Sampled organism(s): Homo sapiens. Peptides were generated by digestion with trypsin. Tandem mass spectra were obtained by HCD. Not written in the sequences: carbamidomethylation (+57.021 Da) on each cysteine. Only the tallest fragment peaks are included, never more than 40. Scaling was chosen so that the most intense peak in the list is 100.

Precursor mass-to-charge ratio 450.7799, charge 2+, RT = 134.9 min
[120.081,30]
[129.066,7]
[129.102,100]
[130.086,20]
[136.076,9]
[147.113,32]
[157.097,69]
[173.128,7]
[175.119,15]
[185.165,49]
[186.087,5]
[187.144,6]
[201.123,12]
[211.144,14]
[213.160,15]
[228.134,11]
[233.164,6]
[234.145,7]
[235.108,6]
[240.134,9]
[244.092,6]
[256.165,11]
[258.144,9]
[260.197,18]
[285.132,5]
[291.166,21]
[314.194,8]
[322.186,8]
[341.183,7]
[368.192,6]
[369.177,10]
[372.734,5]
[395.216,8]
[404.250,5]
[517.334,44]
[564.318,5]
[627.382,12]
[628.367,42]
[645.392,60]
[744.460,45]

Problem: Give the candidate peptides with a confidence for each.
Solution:
  [+43.0058]-LVQGSILK [90%]

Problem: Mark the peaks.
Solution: 147.113 y1, 260.197 y2, 517.334 y5, 645.392 y6, 744.460 y7, 372.734 y7^2, 157.097 b1, 256.165 b2, 130.086 y1-NH3, 627.382 y6-H2O, 628.367 y6-NH3, 314.194 y6-H2O^2, 129.102 a1, 173.128 int(SI-CO), 186.087 int(QG), 201.123 int(SI), 228.134 int(VQ), 240.134 int(GSI-H2O), 258.144 int(GSI)